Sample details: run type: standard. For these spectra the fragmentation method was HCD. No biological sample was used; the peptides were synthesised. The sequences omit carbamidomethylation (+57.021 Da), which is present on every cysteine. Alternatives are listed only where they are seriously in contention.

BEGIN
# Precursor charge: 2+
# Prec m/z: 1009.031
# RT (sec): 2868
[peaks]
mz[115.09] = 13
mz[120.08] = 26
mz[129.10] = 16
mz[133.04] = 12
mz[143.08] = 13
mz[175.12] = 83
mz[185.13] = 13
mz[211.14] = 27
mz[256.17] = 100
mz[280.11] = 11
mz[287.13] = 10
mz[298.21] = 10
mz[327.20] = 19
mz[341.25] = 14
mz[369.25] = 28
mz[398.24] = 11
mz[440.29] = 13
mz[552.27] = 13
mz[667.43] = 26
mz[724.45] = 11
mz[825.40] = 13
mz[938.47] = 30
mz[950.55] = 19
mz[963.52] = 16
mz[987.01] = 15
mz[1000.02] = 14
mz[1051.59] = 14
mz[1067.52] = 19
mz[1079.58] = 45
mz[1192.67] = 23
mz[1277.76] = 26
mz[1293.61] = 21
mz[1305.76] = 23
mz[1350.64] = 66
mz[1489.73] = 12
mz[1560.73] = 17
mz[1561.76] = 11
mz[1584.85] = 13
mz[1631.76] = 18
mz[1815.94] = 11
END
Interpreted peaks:
| m/z | ion |
|---|---|
| 115.09 | a(2) |
| 120.08 | imm F |
| 133.04 | imm C(cam) |
| 143.08 | b(2) |
| 175.12 | y(1) |
| 185.13 | int(AL) |
| 256.17 | b(3) |
| 287.13 | y(2)-NH3 |
| 298.21 | int(ALL) |
| 341.25 | a(4) |
| 369.25 | b(4) |
| 440.29 | b(5) |
| 552.27 | y(4) |
| 667.43 | b(7) |
| 724.45 | b(8) |
| 825.40 | y(6) |
| 938.47 | y(7) |
| 950.55 | b(10) |
| 1000.02 | p-H2O^2+ |
| 1051.59 | a(11) |
| 1067.52 | y(8) |
| 1079.58 | b(11) |
| 1192.67 | b(12) |
| 1277.76 | a(13) |
| 1293.61 | y(10) |
| 1305.76 | b(13) |
| 1350.64 | y(11) |
| 1489.73 | y(12)-NH3 |
| 1560.73 | y(13)-NH3 |
| 1631.76 | y(14)-NH3 |
Peptide matches:
- AALLAARGPEELLCFTER | 99%
Mods: only the fixed ones
Formula: C88H145N25O27S
Intensity explained: 83%
Precursor neutral mass: 2016.047 Da
Order not shown by the fragments: A6-R7, P9-E10, F15-E17